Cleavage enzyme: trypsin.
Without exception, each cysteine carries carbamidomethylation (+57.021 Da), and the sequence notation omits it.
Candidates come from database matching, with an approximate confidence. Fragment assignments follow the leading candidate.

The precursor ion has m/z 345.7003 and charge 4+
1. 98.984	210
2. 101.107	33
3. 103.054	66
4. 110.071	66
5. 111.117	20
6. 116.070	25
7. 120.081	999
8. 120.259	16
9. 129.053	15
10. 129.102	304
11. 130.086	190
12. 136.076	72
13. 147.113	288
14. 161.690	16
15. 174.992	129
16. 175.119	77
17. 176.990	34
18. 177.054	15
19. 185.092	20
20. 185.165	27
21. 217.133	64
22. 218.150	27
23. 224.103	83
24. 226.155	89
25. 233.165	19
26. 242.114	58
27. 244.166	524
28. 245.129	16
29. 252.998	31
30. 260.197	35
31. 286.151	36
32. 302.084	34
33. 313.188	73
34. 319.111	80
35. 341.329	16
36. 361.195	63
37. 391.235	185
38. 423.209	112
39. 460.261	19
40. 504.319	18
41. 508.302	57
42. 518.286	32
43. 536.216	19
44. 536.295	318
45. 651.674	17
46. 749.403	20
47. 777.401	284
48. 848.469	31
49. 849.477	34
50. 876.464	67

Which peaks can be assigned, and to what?
147.113 [y1 +K], 244.166 [y2 +P], 391.235 [y3 +F], 504.319 [y4 +I], 286.151 [b2 +ER], 423.209 [b3 +H], 536.295 [b4 +L], 777.401 [b7 +PSG], 876.464 [b8 +V], 129.102 [y1-H2O], 130.086 [y1-NH3], 226.155 [y2-H2O], 518.286 [b4-H2O], 508.302 [a4], 749.403 [a7], 848.469 [a8], 185.092 [internal PS], 217.133 [internal FP-CO], 224.103 [internal PSG-H2O], 242.114 [internal PSG], 245.129 [internal FP], 101.107 [imm K], 110.071 [imm H], 120.081 [imm F], 849.477 [a8 13C]

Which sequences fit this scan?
{"ERHLPSGVIFPK": 0.99}

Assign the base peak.
Assignment for m/z 120.081: imm F, i.e. the immonium ion of phenylalanine.

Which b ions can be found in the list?
b2, b3, b4, b7 and b8.

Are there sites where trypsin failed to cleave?
Uncut after R2; total 1.